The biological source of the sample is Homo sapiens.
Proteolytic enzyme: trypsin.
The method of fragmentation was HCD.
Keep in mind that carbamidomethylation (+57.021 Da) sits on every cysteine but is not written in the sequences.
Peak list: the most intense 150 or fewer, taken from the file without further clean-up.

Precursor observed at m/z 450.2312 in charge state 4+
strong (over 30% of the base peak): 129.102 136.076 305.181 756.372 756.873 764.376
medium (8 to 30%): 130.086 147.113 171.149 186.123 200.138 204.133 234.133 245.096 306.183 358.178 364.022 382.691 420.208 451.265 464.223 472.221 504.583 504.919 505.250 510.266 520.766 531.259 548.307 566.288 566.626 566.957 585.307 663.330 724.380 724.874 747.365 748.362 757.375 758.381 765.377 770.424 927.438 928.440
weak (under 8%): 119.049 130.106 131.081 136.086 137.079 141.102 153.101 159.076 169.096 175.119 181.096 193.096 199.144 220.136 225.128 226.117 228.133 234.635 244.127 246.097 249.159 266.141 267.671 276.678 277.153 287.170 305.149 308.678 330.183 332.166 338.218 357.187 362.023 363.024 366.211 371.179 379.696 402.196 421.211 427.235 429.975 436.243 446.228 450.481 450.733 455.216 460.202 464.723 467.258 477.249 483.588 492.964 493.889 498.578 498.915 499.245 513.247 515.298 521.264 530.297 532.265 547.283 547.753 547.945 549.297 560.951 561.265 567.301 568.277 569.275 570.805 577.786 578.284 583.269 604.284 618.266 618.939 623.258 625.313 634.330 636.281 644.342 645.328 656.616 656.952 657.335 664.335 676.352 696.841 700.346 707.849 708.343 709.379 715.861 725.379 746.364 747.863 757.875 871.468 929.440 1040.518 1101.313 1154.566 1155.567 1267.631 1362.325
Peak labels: [(147.113, "y1 +K"), (204.133, "y2 +G"), (305.181, "y3 +T"), (420.208, "y4 +D"), (548.307, "y5 +K"), (663.330, "y6 +D"), (332.166, "y6++"), (764.376, "y7 +T"), (382.691, "y7++"), (927.438, "y8 +Y"), (464.223, "y8++"), (1040.518, "y9 +L"), (520.766, "y9++"), (1154.566, "y10 +N"), (577.786, "y10++"), (634.330, "y11++ +I"), (707.849, "y12++ +M[Oxidation]"), (756.372, "y13++ +P"), (504.583, "y13+++"), (547.283, "y14+++ +K"), (566.288, "y15+++ +G"), (159.076, "b2 +TG"), (287.170, "b3 +K"), (531.259, "b5 +PM[Oxidation]"), (644.342, "b6 +I"), (379.696, "b7++ +N"), (871.468, "b8 +L"), (436.243, "b8++"), (747.365, "b13++"), (498.578, "b13+++"), (129.102, "y1-H2O"), (130.086, "y1-NH3"), (186.123, "y2-H2O"), (402.196, "y4-H2O"), (530.297, "y5-H2O"), (266.141, "y5-NH3++"), (746.364, "y7-H2O"), (455.216, "y8-H2O++"), (569.275, "y10-NH3++"), (366.211, "b4-H2O"), (467.258, "b5-CH4SO"), (513.247, "b5-H2O"), (371.179, "b7-NH3++"), (427.235, "b8-H2O++"), (131.081, "a2"), (200.138, "internal IN-CO"), (228.133, "internal IN"), (244.127, "internal DK"), (245.096, "internal PM[Oxidation]"), (249.159, "internal LY-CO"), (277.153, "internal LY"), (358.178, "internal PM[Oxidation]I"), (460.202, "internal TDKD"), (472.221, "internal PM[Oxidation]IN"), (585.307, "internal PM[Oxidation]INL"), (748.362, "internal PM[Oxidation]INLY"), (136.076, "immonium Y"), (130.106, "y1-H2O iso1"), (137.079, "immonium Y iso1"), (246.097, "internal PM[Oxidation] iso1"), (306.183, "y3 iso1"), (421.211, "y4 iso1"), (464.723, "y8++ iso1"), (498.915, "b13+++ iso1"), (504.919, "y13+++ iso1"), (505.250, "y13+++ iso2"), (521.264, "y9++ iso1"), (532.265, "b5 iso1"), (566.626, "y15+++ iso1"), (566.957, "y15+++ iso2"), (664.335, "y6 iso1"), (747.863, "b13++ iso1"), (756.873, "y13++ iso1"), (757.375, "y13++ iso2"), (757.875, "y13++ iso3"), (765.377, "y7 iso1"), (928.440, "y8 iso1"), (929.440, "y8 iso2"), (1155.567, "y10 iso1")]
Candidate peptides:
  TGKPM[Oxidation]INLYTDKDTGK [99%]
Mods: oxidation on M5
Elemental formula: C77H128N20O27S
Backbone bonds with an ion: 15 of 15
Species: Homo sapiens
Order taken from the database: none